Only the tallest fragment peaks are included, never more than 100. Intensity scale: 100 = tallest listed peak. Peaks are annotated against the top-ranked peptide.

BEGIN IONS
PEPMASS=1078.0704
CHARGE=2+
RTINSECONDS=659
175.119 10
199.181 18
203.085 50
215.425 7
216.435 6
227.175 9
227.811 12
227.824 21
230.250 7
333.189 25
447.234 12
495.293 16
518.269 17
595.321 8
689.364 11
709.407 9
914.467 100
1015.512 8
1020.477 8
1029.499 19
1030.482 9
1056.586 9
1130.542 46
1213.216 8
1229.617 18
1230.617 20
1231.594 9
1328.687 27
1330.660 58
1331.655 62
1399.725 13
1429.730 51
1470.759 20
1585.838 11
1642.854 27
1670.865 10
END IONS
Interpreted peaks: y(1) 175.119; y(3) 333.189; y(4) 447.234; y(5) 518.269; y(9) 914.467; y(10) 1029.499; y(11) 1130.542; y(12) 1229.617; y(13) 1330.660; y(14) 1429.730; y(16) 1585.838; y(17) 1642.854; b(2) 227.175; b(5)-18 495.293; a(2) 199.181; y(12)+i 1230.617; y(13)+i 1331.655
ID: LIGTQGGVVTVTDPEAVANASR
How sure: 0.99
Precursor neutral mass: 2154.126 Da

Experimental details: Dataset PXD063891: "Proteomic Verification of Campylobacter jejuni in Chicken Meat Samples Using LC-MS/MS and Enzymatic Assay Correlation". Bacterial colonies isolated from retail chicken meat, screened with a chromogenic hippuricase assay for Campylobacter jejuni, were analysed by shotgun proteomics to verify species identity. Isolates with both positive and negative enzymatic results were included. The sample: material: bacterial colonies isolated from retail chicken meat; medium: selective agar, microaerobic, 37 °C; extract: whole-cell lysate, in-gel trypsin digest. Digestion enzyme: trypsin. Measurements were performed with Orbitrap Exploris 240 as the instrument.